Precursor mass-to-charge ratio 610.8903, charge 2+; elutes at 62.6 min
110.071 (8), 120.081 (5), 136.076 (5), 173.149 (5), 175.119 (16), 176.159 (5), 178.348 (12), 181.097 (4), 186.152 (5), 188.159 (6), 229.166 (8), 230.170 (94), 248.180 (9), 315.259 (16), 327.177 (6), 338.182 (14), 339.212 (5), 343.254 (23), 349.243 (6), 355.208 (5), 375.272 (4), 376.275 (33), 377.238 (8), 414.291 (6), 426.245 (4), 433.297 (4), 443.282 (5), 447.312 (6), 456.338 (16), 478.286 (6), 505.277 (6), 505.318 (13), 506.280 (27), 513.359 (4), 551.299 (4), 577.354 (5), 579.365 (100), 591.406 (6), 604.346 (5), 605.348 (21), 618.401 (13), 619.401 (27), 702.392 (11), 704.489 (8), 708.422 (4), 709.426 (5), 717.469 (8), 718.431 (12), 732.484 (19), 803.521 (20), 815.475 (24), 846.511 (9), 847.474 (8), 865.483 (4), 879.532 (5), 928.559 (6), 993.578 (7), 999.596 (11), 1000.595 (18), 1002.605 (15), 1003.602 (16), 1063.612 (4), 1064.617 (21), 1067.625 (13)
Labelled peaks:
376.28  y1 +K(+229.16)
433.30  y2 +G
708.42  y4 +FQ
343.25  b1 +(+229.16)-I
414.29  b2 +A
513.36  b3 +V
315.26  a1
120.08  Imm-F
230.17  tag ion
Suggested sequence: (+229.16)-IAVFQGK(+229.16)
Certainty: fairly high, 90%
Monoisotopic mass: 1219.7694 Da; Precursor mass error: -2.8 ppm; Matched intensity: 23%; Residues the ladder does not order: F4-Q5

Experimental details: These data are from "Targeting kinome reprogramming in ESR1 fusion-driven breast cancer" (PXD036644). Species in the dataset: Homo sapiens and Mus musculus. Protease for the digest: trypsin. The measurements used LTQ Orbitrap as the mass spectrometer and HCD for fragmentation.